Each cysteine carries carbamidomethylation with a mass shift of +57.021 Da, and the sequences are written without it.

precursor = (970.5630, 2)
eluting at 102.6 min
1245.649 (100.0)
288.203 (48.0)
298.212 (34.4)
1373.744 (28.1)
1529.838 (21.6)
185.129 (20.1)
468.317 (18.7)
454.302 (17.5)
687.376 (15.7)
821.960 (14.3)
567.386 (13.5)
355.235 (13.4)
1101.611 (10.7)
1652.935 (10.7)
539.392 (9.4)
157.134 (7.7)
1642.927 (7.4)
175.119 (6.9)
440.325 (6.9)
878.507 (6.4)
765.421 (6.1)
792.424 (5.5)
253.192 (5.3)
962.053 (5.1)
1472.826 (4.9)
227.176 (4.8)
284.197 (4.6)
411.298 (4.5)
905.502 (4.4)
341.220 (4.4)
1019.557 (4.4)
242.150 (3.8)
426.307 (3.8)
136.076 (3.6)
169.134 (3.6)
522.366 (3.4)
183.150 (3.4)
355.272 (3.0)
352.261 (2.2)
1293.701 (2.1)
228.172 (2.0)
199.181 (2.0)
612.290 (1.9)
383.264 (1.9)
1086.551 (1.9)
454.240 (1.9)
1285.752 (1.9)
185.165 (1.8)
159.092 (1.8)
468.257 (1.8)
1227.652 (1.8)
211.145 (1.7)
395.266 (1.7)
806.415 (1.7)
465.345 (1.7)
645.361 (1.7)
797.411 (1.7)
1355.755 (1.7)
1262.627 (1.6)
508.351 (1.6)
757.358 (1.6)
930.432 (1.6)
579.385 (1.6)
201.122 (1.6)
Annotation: 157.13 = a2 | 175.12 = y1 | 185.13 = b2 | 199.18 = LL-28 internal | 227.18 = LL internal | 228.17 = VK internal | 284.20 = LLG internal | 288.20 = y2 | 298.21 = b3 | 383.26 = LLGV internal | 411.30 = b4 | 440.33 = a5 | 468.32 = b5 | 539.39 = a6 | 567.39 = b6 | 645.36 = y5 | 687.38 = y11^2 | 765.42 = y13^2 | 792.42 = y6 | 821.96 = y14^2 | 878.51 = y15^2 | 905.50 = y7 | 962.05 = precursor-17^2 | 1019.56 = y8 | 1227.65 = y10-18 | 1245.65 = y10 | 1373.74 = y11 | 1472.83 = y12 | 1529.84 = y13 | 1642.93 = y14 | 1652.94 = b15
First choice: ALLLGVKPENIFIEDLR
Estimated probability: 99%
Other contenders: none
Matched intensity: 79% | Precursor neutral mass: 1939.111 Da

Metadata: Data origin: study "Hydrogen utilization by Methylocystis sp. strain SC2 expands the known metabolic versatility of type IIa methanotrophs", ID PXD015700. The sample was obtained from Methylocystis hydrogenophila. Sample details: strain: SC2; material: cells. Proteins were subjected to digestion with trypsin. Recorded on Q Exactive.